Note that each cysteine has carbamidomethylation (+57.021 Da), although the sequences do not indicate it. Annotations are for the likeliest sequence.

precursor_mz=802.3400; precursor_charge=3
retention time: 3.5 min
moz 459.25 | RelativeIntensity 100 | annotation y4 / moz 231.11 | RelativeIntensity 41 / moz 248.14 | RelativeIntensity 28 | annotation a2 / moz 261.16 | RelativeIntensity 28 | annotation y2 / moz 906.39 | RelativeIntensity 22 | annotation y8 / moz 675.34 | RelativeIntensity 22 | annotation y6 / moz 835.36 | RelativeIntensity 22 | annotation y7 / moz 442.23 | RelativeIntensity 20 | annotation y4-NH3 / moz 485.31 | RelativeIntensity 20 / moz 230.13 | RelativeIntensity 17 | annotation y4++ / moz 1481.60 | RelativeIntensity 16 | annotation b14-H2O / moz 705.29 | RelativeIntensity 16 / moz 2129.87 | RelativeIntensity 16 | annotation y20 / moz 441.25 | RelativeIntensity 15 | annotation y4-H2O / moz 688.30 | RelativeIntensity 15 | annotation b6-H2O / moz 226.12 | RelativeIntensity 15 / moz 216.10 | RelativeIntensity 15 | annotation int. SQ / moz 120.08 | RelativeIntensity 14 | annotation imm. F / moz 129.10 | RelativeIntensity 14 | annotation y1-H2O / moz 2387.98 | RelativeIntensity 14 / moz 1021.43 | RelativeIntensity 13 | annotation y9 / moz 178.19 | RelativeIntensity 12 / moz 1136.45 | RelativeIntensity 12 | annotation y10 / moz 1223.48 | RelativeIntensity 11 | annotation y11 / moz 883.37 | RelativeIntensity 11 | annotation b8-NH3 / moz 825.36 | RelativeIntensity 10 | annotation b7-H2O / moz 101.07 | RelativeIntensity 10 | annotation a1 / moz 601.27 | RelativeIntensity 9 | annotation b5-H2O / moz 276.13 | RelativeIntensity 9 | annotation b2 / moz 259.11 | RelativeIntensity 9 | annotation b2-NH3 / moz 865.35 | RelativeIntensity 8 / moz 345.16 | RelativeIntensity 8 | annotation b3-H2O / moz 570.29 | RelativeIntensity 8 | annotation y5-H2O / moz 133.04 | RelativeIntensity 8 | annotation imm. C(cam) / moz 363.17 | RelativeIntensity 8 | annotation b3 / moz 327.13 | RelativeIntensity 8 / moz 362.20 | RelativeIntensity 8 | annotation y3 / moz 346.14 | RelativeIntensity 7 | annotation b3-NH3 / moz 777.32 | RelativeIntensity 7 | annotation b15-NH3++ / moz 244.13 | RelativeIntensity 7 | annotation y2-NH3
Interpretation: QFSQQSHGPGQSDDACSEPTNK
Posterior probability: 99%
Formula: C96H145N31O40S | Calculated monoisotopic mass: 2403.9986 Da | Precursor mass error: -0.2 ppm | Share of listed intensity explained: 80% | Bonds covered: 11 of 21 | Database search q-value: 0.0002 | Precursor neutral mass: 2403.998 Da | Order not fixed by the main ion series: Q1-F2, Q4-Q11, S17-E18, N21-K22

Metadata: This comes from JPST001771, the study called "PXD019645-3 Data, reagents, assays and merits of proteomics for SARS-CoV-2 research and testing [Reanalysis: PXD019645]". Conditions of this sample: material: cells. Peptides were generated by digestion with trypsin. Which instrument? Orbitrap Fusion Lumos.